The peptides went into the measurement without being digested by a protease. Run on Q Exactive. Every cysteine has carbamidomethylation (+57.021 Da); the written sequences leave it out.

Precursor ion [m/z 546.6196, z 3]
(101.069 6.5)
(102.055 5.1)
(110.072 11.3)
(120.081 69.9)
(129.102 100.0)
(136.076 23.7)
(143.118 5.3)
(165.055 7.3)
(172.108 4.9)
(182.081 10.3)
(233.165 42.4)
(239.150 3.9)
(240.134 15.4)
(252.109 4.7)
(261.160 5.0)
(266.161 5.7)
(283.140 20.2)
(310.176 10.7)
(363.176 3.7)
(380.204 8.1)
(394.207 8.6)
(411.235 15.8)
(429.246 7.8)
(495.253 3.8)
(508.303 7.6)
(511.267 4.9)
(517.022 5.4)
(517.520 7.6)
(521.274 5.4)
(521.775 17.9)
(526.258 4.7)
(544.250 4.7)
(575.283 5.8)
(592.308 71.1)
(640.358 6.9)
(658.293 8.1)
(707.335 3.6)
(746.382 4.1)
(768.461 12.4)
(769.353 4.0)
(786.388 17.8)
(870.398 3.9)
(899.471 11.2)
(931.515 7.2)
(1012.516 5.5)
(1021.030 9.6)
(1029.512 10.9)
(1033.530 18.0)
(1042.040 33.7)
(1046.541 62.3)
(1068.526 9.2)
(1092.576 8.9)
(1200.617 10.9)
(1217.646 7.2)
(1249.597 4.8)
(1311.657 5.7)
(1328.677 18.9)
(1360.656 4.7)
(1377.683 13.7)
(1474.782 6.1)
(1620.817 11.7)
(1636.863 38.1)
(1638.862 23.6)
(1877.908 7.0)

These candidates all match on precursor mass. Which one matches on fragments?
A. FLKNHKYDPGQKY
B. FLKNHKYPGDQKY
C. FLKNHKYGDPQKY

Best fit: A

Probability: 0.99
Assigned peaks:
101.069 Q immonium
110.072 H immonium
120.081 F immonium
136.076 Y immonium
182.081 y1
233.165 a2
252.109 int(NH)
261.160 b2
266.161 int(HK)
283.140 int(PGQ)
310.176 y2
380.204 int(KNH)
411.235 int(PGQK)
495.253 y4
508.303 int(KNHK)
544.250 int(HKYD)
575.283 y5-NH3
592.308 y5
640.358 b5
707.335 y6
870.398 y7
931.515 b7
1029.512 b8-NH3
1046.541 b8
1200.617 b10
1249.597 y10
1311.657 b11-NH3
1328.677 b11
1360.656 y11-NH3
1377.683 y11